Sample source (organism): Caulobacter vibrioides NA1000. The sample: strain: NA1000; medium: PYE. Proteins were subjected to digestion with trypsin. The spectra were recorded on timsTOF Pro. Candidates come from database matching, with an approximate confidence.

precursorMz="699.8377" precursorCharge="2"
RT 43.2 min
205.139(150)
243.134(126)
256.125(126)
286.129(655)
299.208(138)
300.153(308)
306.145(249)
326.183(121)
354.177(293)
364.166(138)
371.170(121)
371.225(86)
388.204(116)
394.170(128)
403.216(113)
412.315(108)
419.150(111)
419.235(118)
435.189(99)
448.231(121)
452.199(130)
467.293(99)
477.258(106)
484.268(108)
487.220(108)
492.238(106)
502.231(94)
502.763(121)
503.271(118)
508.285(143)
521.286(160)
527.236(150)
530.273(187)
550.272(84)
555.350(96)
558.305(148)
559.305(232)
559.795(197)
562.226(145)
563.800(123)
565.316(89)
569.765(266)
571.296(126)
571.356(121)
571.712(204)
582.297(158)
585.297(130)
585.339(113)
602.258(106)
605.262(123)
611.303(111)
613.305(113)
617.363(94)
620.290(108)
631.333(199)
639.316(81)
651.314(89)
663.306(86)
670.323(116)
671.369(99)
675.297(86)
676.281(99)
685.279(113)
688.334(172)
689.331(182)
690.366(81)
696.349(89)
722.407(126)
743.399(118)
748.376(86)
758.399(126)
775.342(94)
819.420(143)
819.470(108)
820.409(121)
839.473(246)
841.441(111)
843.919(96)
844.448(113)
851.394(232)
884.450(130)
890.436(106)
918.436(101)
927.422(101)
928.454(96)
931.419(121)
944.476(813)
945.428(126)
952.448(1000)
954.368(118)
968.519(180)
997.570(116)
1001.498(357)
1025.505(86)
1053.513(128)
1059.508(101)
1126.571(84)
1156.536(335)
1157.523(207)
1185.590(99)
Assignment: LEGFTYSQFIHG (secure, 99%)
PTMs: none; Error: -0.5 ppm; Share of listed intensity explained: 18%; Cleavages seen: 6 of 11; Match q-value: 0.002; Protein match: Large ribosomal subunit protein bL20 (rplT, B8H308); Taxon: Caulobacter vibrioides; Measured neutral mass: 1397.661 Da; Order taken from the database: L1-E2, S7-F9, I10-G12
Peaks accounted for: y8 952.448; y10 1156.536; b3 300.153; y10-H2O++ 569.765; y7 851.394; y6 688.334; b2 243.134; y3 326.183; y6-H2O 670.323; y9++ 550.272